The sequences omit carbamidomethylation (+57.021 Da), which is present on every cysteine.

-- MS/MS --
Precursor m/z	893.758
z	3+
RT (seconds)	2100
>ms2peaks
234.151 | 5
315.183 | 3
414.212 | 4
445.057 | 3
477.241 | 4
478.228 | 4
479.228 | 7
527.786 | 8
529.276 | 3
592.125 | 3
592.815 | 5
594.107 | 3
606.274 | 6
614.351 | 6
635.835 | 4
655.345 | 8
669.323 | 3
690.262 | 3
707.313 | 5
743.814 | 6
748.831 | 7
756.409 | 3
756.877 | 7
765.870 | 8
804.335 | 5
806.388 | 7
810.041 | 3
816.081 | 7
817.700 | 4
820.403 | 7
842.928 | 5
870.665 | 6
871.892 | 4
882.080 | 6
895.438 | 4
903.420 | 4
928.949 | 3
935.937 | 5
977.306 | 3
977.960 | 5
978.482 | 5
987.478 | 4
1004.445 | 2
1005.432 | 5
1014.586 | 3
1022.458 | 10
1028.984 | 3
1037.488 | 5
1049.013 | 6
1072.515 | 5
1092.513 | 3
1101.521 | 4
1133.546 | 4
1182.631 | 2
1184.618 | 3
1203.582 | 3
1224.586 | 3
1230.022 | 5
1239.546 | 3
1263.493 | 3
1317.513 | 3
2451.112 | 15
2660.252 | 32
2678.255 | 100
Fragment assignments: {"606.274": "y5+", "707.313": "y6+", "806.388": "y7+", "1022.458": "y9+", "748.831": "y14++", "2451.112": "y22+", "414.212": "b3+", "756.409": "b6+", "527.786": "b9++", "1182.631": "b10+", "1101.521": "b20++", "1004.445": "y9-H2O+", "1005.432": "y9-NH3+", "804.335": "y15-NH3++", "820.403": "b15-NH3++", "977.960": "b18-NH3++", "1092.513": "b20-H2O++", "2678.255": "parent+", "529.276": "int WKVD"}
Top candidate: VQWKVDNALQSGN(+0.98)SQESVTEQDSK selected as M+1
How sure: 85%
Mods: deamidation on N13; Formula: C111H176N32O45; Neutral mass: 2678.252 Da (M+1 peak); Stretches of unproven order: V1-Q2, K4-D6, N7-L9, S11-Q15, E16-S17, Q21-K24

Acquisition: Enzyme used for proteolysis: trypsin. The instrument was Q Exactive.